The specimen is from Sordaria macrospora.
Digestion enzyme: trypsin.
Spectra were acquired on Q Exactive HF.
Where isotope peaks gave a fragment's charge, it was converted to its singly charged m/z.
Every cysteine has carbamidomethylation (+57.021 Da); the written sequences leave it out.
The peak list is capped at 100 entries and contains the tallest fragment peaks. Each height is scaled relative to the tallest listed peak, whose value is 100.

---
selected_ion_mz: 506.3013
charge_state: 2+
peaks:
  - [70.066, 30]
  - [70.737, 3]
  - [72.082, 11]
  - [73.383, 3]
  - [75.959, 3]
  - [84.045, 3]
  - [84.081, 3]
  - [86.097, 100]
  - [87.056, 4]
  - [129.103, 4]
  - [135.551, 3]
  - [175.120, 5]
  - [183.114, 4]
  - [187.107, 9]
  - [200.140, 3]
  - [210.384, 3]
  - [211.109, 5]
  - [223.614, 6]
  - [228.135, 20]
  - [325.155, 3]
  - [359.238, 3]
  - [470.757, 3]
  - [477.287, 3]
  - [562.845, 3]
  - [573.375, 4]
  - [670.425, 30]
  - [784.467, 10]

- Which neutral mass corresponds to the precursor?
  M = (m/z − 1.00728) × 2 = 1010.588 Da.

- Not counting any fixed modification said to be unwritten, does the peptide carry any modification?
  No, there is none to report.

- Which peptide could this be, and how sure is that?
  INNPTILAR, probability 99%

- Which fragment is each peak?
  86.097: imm. L/I
70.066: imm. P
670.425: y6+
228.135: b2+
784.467: y7+
175.120: y1+
211.109: b2-NH3+
87.056: imm. N
573.375: y5+
359.238: y3+
325.155: b3-NH3+
200.140: a2+

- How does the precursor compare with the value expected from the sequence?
  The m/z calculates to 506.3009, so the error is +0.8 ppm.

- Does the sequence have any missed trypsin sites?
  No missed sites.

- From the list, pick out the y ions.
  y1, y3, y5, y6 and y7.